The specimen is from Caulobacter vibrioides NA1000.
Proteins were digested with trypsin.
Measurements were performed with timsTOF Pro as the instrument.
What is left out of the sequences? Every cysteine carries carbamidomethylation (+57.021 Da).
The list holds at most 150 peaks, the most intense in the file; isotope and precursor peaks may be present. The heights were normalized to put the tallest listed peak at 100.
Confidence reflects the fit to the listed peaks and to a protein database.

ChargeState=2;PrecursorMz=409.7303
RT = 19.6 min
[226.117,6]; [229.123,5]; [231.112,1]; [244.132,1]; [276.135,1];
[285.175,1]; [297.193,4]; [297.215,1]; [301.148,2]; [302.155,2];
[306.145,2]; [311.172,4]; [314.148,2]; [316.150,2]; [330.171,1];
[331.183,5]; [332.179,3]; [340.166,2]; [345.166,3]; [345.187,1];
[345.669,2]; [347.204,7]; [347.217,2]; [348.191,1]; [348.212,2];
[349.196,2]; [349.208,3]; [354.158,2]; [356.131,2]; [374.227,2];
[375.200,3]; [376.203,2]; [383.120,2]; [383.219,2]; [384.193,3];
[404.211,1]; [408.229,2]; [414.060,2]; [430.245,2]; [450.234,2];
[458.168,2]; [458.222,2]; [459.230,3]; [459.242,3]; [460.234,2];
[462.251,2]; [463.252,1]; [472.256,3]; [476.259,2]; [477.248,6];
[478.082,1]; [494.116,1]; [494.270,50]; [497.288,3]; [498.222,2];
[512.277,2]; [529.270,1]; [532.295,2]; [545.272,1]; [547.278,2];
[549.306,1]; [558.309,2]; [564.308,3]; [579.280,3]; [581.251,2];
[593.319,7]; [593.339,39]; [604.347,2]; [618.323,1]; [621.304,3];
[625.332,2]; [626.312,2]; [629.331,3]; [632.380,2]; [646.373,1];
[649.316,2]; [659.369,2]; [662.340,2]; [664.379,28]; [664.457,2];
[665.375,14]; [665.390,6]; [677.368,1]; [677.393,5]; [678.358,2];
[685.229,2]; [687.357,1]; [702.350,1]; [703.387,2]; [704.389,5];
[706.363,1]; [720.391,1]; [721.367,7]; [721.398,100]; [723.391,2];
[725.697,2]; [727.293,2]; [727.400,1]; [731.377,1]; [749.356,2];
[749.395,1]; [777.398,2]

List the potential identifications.
PGAVFTAR
Posterior probability: 0.99
Close rivals: n/a

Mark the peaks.
mz,ion
721.398,y(7)
494.270,y(4)
593.339,y(5)
664.379,y(6)
347.204,y(3)
226.117,b(3)
477.248,y(4)-NH3
375.200,int GAVF
472.256,b(5)
476.259,y(4)-H2O
376.203,int GAVF M+1
703.387,y(7)-H2O
330.171,y(3)-NH3
646.373,y(6)-H2O
348.191,int VFT